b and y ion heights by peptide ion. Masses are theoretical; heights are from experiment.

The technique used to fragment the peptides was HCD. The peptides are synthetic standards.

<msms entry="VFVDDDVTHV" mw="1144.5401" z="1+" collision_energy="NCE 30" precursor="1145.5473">
<mz_array>255.145 356.193 691.293 247.144 1028.468 570.288 1046.479 455.261 685.315 800.342 790.362 891.409 461.239 576.266 346.213 899.411</mz_array>
<intensity_array>100 79 45 29 28 22 19 16 16 16 12 10 9 9 8 6</intensity_array>
<ion>"y2" "y3" "b6" "b2" "b9" "y5" "y9" "y4" "y6" "y7" "b7" "b8" "b4" "b5" "b3" "y8"</ion>
</msms>

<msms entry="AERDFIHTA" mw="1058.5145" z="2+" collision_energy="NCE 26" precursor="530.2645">
<mz_array>435.217 485.741 732.367 191.103 869.426 328.162 310.145 494.746 472.215 619.283 430.225 357.188 588.314 201.087</mz_array>
<intensity_array>100 79 74 23 23 19 15 15 8 7 3 2 2 1</intensity_array>
<ion>"b7^2" "b8^2" "b6" "y2" "b7" "y3" "b5^2" "y8^2" "b4" "b5" "y7^2" "b3" "y5" "b2"</ion>
</msms>

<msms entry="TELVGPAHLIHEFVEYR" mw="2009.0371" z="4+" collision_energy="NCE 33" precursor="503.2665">
<mz_array>231.098 784.404 523.272 338.182 713.362 671.849 504.265 842.404 979.463 566.293 467.225 1092.547 833.939 755.894 490.235 556.295 707.367 344.182 1205.631 175.119 603.319 546.777 593.990 471.914 283.650 482.258 500.271 649.349 1342.690 1413.727</mz_array>
<intensity_array>100 92 68 49 36 33 30 26 26 24 23 22 21 20 19 19 15 14 12 10 8 4 4 3 1 1 1 1 1 1</intensity_array>
<ion>"b2" "y13^2" "y13^3" "y2" "y5" "y10^2" "y12^3" "y6" "y7" "y4" "y3" "y8" "y14^2" "y12^2" "y7^2" "y14^3" "y11^2" "b3" "y9" "y1" "y9^2" "y8^2" "y15^3" "y11^3" "y4^2" "b13^3" "b5" "b12^2" "y10" "y11"</ion>
</msms>

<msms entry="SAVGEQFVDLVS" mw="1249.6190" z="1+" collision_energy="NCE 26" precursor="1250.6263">
<mz_array>1046.515 933.431 719.336 818.404 1145.584 572.267 444.209 807.425 258.145 679.366 1092.557 315.166 993.489</mz_array>
<intensity_array>100 66 65 59 55 28 12 6 4 3 3 2 1</intensity_array>
<ion>"b10" "b9" "b7" "b8" "b11" "b6" "b5" "y7" "b3" "y6" "y10" "b4" "y9"</ion>
</msms>

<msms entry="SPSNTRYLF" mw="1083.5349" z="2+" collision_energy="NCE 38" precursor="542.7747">
<mz_array>900.457 813.425 185.092 699.382 166.086 643.316 272.124 499.259 806.379 598.335 997.510 322.162</mz_array>
<intensity_array>100 33 31 15 14 12 7 7 6 5 5 2</intensity_array>
<ion>"y7" "y6" "b2" "y5" "y1" "b6" "b3" "y8^2" "b7" "y4" "y8" "b6^2"</ion>
</msms>

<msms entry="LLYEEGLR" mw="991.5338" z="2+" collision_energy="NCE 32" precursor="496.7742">
<mz_array>766.373 603.310 879.457 474.267 227.175 345.224 175.119 383.690</mz_array>
<intensity_array>100 26 18 17 16 11 5 1</intensity_array>
<ion>"y6" "y5" "y7" "y4" "b2" "y3" "y1" "y6^2"</ion>
</msms>

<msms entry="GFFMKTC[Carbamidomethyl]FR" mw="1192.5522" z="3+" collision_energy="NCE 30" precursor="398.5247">
<mz_array>711.361 583.266 421.704 495.238 712.349 356.184 175.119 482.218 842.401 356.678 205.097 322.187</mz_array>
<intensity_array>100 98 27 24 23 20 19 19 19 11 10 10</intensity_array>
<ion>"y5" "y4" "y6^2" "y7^2" "b6" "y5^2" "y1" "y3" "y6" "b6^2" "b2" "y2"</ion>
</msms>

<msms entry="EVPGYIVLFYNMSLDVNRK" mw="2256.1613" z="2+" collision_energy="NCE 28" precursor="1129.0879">
<mz_array>1015.032 1239.615 1386.683 1499.767 659.340 516.325 1598.836 758.408 871.492 1018.561 1076.552 631.352 831.468 856.464 1064.567 546.256 962.509 229.118 799.922 937.995</mz_array>
<intensity_array>100 13 12 8 7 6 6 5 5 5 5 4 4 4 4 3 3 1 1 1</intensity_array>
<ion>"y17^2" "y10" "y11" "y12" "b6" "y4" "y13" "b7" "b8" "b9" "y9" "y5" "y7" "y14^2" "y18^2" "b5" "y8" "b2" "y13^2" "y15^2"</ion>
</msms>

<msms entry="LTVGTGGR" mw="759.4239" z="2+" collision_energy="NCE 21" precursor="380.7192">
<mz_array>546.299 447.231 215.139 647.347 390.210 273.653 289.162 324.177 371.229 529.298</mz_array>
<intensity_array>100 61 38 26 8 7 5 4 1 1</intensity_array>
<ion>"y6" "y5" "b2" "y7" "y4" "y6^2" "y3" "y7^2" "b4" "b6"</ion>
</msms>

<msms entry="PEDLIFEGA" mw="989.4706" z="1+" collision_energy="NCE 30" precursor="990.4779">
<mz_array>455.214 342.130 568.298 227.103 715.366 844.409 423.187</mz_array>
<intensity_array>100 81 24 15 7 4 3</intensity_array>
<ion>"b4" "b3" "b5" "b2" "b6" "b7" "y4"</ion>
</msms>